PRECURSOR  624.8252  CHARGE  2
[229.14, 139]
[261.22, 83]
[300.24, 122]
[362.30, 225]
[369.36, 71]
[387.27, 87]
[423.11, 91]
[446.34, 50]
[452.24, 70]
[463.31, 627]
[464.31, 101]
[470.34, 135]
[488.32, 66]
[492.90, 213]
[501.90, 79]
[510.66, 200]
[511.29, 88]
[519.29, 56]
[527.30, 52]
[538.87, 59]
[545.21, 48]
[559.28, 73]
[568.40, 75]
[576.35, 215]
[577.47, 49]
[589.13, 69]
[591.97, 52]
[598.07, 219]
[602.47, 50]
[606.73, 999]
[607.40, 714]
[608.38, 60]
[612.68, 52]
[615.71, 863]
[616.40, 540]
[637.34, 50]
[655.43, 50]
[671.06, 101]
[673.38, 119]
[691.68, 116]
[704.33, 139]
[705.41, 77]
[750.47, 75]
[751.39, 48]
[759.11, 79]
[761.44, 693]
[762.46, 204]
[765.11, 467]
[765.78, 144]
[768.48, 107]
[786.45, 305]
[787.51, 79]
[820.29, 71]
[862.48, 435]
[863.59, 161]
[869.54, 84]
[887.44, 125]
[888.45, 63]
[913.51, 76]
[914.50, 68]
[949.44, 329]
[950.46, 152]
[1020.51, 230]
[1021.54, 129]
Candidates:
1. LDASTGQITTNK	99%
PTMs: none
Molecular formula: C51H89N15O21
Mass error: +0.1 ppm
Precursor neutral mass: 1247.636 Da
Stretches of unproven order: N11-K12
Fragment assignments: b2 = 229.14, y2 = 261.22, b3 = 300.24, y3 = 362.30, b4 = 387.27, y4 = 463.31, y4 isotope = 464.31, b5-H2O = 470.34, b5 = 488.32, b6-H2O = 527.30, b6 = 545.21, y11++ = 568.40, y5 = 576.35, y5 isotope = 577.47, precursor-H2O++ = 615.71, b7-H2O = 655.43, b7 = 673.38, y6 = 704.33, y6 isotope = 705.41, y7 = 761.44, y7 isotope = 762.46, b8-H2O = 768.48, b8 = 786.45, b8 isotope = 787.51, y8 = 862.48, y8 isotope = 863.59, b9-H2O = 869.54, b9 = 887.44, b9 isotope = 888.45, y9 = 949.44, y9 isotope = 950.46, y10 = 1020.51, y10 isotope = 1021.54

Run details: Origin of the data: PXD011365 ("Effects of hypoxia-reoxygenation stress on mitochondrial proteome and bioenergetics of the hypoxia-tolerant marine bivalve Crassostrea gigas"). The origin of the sample is Magallana gigas. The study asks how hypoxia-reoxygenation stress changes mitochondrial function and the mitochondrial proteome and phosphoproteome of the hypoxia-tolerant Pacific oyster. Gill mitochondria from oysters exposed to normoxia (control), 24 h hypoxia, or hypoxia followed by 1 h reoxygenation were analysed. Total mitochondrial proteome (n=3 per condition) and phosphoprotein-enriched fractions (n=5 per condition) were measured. Conditions of this sample: material: gill mitochondria; extract: phosphoprotein-enriched mitochondrial proteins. Proteins were digested with trypsin. Fragment tolerance: 0.5 m/z.